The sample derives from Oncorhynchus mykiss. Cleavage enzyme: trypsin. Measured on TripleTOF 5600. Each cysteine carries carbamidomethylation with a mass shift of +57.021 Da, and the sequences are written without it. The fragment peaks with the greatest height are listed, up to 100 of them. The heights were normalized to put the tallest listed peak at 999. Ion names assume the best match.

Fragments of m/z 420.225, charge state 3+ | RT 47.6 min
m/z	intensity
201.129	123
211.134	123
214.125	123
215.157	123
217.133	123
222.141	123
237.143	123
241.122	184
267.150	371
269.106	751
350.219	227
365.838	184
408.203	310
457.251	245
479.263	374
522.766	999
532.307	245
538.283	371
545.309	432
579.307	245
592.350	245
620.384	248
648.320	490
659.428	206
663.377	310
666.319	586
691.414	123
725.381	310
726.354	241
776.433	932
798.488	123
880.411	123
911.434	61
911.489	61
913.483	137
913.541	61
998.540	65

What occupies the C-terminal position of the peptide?
Lysine (K)

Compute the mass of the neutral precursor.
With 1.00728 as the proton mass, (m/z − 1.00728) × 3 = 1257.653 Da.

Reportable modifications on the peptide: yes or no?
No, none.

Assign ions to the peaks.
y9 2+ = 522.77, y7 = 776.43, y8 2+ = 457.25, y5 = 532.31, y10 2+ = 579.31, y8 = 913.48

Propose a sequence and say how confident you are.
TIMHLMINSAK [confident]

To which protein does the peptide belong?
Dynamin-2 (dnm2a, A0A8C7PMY6), residues 738 to 748 (shared; other genes: 2).

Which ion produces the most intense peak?
The ion at m/z 522.766 is y9 2+, corresponding to the last 9 residues (MHLMINSAK), charge 2+.